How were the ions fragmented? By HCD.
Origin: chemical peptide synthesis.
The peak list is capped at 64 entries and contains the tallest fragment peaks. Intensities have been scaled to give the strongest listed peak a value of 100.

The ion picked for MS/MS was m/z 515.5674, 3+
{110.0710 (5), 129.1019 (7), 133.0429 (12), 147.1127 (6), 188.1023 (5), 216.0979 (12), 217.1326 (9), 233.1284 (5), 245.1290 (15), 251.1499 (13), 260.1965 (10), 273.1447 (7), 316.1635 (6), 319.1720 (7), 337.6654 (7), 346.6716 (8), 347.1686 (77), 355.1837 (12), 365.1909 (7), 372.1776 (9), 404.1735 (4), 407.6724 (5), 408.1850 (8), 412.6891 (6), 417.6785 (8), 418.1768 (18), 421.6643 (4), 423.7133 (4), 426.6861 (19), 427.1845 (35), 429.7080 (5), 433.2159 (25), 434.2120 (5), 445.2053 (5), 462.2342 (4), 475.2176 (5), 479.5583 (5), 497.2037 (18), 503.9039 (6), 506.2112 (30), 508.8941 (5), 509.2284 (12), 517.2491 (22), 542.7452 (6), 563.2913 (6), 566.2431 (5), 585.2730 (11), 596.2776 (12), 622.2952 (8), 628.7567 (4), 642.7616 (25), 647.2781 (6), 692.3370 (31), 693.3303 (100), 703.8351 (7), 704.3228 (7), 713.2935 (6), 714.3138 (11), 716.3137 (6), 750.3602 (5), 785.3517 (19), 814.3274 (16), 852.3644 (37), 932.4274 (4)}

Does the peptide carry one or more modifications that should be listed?
Yes - carbamidomethylation on C7.

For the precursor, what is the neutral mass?
By the relation M = (m/z − 1.00728) × 3, M is 1543.680 Da.

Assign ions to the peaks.
319.1720,y_3
433.2159,y_4
596.2776,y_5
693.3303,y_6
347.1686,y_6(2+)
427.1845,y_7(2+)
251.1499,b_2
365.1909,b_3
563.2913,b_5
692.3370,b_6
346.6716,b_6(2+)
852.3644,b_7
426.6861,b_7(2+)
475.2176,b_8(2+)
273.1447,b_5-H2O(2+)
337.6654,b_6-H2O(2+)
417.6785,b_7-H2O(2+)
418.1768,b_7-NH3(2+)
110.0710,imm. H
133.0429,imm. C(cam)

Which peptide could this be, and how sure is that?
LHNPTEC(+57.02)PYNGSR (prob. 0.99)

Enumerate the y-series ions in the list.
y3, y4, y5, y6 and y7.

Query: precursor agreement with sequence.
Theoretical m/z = 515.5685, thus error = -2.2 ppm.